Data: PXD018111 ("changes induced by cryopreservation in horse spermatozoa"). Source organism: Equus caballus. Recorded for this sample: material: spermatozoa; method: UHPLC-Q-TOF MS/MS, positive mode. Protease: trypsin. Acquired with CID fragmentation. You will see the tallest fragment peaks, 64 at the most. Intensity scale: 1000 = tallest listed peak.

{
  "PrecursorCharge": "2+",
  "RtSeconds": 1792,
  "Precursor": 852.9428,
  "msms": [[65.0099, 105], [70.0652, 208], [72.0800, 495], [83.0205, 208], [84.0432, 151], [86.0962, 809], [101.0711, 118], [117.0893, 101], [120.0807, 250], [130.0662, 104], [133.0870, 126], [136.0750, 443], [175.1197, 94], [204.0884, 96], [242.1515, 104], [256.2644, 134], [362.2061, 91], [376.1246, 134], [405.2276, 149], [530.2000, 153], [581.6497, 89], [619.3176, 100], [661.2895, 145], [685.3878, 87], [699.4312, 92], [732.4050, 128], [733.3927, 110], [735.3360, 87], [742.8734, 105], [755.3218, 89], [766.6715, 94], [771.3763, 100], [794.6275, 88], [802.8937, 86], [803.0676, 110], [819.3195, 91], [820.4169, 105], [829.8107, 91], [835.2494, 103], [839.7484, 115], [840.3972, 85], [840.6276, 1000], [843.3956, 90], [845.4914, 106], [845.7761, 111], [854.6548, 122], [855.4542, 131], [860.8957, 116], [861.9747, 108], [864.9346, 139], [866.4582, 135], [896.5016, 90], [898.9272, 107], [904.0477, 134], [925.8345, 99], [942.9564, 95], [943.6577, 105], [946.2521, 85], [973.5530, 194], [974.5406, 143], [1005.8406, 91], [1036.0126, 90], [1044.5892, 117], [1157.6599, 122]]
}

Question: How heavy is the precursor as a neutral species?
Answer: Mass (neutral) 1703.871 Da, computed as (m/z − 1.00728) × 2.

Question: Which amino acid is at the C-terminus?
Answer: That is arginine (R).

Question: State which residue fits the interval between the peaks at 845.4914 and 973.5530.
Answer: A residue mass of 128.0586, that of glutamine (Q), matches the observed gap of 128.0616.

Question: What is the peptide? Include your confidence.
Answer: {"SC(+57.02)QTALAQILDVMVR": "99%"}

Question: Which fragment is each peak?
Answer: 175.1197 y1, 405.2276 y3, 619.3176 y5, 732.4050 y6, 845.4914 y7, 973.5530 y8, 1044.5892 y9, 1157.6599 y10, 376.1246 b3, 661.2895 b6, 530.2000 b5-H2O, 72.0800 V immonium, 84.0432 Q-NH3 immonium, 86.0962 L/I immonium, 101.0711 Q immonium

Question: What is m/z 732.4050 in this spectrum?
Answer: m/z 732.4050, ion y6, the last 6 residues (LDVMVR), charge 1+.

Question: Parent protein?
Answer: Isoleucine--tRNA ligase, mitochondrial (IARS2, A0A3Q2I7V9), residues 818 to 832; number of other genes with the same peptide: 1.

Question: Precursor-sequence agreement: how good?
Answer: The deviation from the calculated m/z of 852.9422 is +0.7 ppm.